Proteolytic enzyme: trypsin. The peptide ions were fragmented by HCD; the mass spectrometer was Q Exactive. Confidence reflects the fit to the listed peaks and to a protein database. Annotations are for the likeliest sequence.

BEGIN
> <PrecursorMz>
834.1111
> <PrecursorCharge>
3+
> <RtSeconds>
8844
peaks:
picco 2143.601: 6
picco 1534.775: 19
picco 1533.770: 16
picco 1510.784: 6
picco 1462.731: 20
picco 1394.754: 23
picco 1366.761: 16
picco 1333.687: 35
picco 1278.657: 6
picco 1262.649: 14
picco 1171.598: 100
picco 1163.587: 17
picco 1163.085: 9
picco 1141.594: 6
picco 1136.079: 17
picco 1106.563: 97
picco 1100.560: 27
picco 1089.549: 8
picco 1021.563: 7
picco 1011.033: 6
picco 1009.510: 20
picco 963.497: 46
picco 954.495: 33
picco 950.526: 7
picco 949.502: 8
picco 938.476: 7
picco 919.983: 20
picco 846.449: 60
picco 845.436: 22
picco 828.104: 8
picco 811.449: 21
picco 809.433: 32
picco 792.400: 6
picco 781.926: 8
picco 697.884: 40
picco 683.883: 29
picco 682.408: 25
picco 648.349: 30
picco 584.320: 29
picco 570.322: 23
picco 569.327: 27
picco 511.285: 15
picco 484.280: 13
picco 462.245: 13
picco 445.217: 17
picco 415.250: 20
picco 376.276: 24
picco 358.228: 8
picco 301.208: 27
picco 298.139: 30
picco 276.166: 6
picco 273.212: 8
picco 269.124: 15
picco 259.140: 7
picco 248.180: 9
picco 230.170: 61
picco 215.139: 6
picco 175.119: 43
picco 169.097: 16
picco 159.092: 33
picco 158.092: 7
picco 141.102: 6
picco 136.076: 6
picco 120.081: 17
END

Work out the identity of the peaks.
175.119: y1+
276.166: y2+
462.245: y3+
809.433: y6+
938.476: y7+
1009.510: y8+
1106.563: y9+
1262.649: y11+
1333.687: y12+
1462.731: y13+
1533.770: y14+
845.436: y15++
1100.560: y21++
301.208: b1+
358.228: b2+
415.250: b3+
569.327: b5+
682.408: b6+
811.449: b7+
484.280: b8++
584.320: b10++
648.349: b12++
1394.754: b13+
697.884: b13++
781.926: b15++
846.449: b16++
919.983: b17++
963.497: b18++
158.092: y1-NH3+
259.140: y2-NH3+
445.217: y3-NH3+
792.400: y6-NH3+
950.526: b8-NH3+
1021.563: b9-NH3+
511.285: b9-NH3++
1278.657: b12-NH3+
954.495: b18-H2O++
1011.033: b19-H2O++
273.212: a1+
1366.761: a13+
828.104: parent-H2O+++
141.102: int(PA-CO)
169.097: int(PA)
269.124: int(GGPG)
298.139: int(PAE)
120.081: imm F
159.092: imm W
230.170: whole tag
1534.775: y14+ iso1

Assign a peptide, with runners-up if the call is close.
[+229.1629]-AGGPGLERAEAGVPAEFSIWTR, probability 0.99

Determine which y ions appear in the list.
y1, y2, y3, y6, y7, y8, y9, y11, y12, y13, y14, y15 and y21.